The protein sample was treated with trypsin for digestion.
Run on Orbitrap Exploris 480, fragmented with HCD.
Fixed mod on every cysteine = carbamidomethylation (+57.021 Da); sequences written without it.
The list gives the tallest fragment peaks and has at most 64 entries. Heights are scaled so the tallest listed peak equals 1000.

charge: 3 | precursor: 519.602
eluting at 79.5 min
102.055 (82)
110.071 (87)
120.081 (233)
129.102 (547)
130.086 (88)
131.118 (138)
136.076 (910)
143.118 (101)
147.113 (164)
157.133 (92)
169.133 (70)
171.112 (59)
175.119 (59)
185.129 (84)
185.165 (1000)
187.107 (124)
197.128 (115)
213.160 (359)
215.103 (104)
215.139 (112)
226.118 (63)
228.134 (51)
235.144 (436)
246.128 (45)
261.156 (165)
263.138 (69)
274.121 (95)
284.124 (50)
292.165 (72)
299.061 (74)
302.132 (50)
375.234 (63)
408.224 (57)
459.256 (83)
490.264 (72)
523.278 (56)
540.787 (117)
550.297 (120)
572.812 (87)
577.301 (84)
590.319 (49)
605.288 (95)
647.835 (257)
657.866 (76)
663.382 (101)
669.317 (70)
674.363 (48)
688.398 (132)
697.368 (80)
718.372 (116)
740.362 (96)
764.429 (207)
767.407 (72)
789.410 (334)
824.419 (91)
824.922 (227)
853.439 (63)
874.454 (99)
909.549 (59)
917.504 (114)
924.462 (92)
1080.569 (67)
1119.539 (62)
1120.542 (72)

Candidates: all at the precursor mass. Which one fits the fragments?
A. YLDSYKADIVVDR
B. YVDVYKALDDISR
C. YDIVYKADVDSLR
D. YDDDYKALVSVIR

Candidate B. b and y ions matched: 2 for A, 14 for B, 5 for C and 2 for D.

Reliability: 99%
Peak identities: 136.076: imm(Y); 235.144: a2; 789.410: y7; 647.835: y11++; 540.787: y9++; 718.372: y6; 917.504: y8; 605.288: y5; 459.256: y8++; 697.368: y12++; 490.264: y4; 263.138: b2; 1080.569: y9; 375.234: y3; 175.119: y1; 590.319: y10++